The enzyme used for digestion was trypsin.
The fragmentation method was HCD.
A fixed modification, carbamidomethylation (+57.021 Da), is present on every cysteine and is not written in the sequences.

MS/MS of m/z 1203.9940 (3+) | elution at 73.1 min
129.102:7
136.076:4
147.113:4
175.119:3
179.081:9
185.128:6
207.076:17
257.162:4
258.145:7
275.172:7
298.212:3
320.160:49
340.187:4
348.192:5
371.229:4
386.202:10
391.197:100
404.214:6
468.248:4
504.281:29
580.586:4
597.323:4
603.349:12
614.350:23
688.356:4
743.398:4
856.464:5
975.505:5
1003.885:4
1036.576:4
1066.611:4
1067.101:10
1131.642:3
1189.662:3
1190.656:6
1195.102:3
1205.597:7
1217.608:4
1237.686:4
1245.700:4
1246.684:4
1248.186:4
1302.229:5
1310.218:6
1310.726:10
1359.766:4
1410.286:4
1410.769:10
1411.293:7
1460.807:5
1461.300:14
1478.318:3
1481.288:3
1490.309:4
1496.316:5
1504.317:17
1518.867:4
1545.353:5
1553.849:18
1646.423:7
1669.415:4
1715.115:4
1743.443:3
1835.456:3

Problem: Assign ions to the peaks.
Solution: y1 +K (147.113), y2 +Q (275.172), y3 +E (404.214), y5 +PI (614.350), y6 +E (743.398), y18++ (1066.611), y21++ +TKE (1245.700), y22++ +E (1310.218), y23++ +V (1359.766), y24++ +T (1410.286), y25++ +T (1460.807), y26++ +S (1504.317), y27++ +V (1553.849), b1 +(carb)-Y (207.076), b2 +I (320.160), b3 +A (391.197), b4 +I (504.281), b5 +V (603.349), y1-H2O (129.102), y2-H2O (257.162), y2-NH3 (258.145), y3-H2O (386.202), y5-NH3 (597.323), y13-NH3 (1518.867), y27-NH3++ (1545.353), b22-NH3++ (1248.186), b26-NH3++ (1490.309), a1 (179.081), internal IA (185.128), internal IAI (298.212), internal LEP (340.187), internal KEI (371.229), internal PIEQ (468.248), imm. Y (136.076), y22++ M+1 (1310.726), y25++ M+1 (1461.300)

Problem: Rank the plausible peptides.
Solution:
1. (carb)-YIAIVSTTVETKEPEKEIRPALELLEPIEQK, very strong

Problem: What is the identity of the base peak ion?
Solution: The ion at m/z 391.197 is b3, corresponding to the first 3 residues (YIA), charge 1+.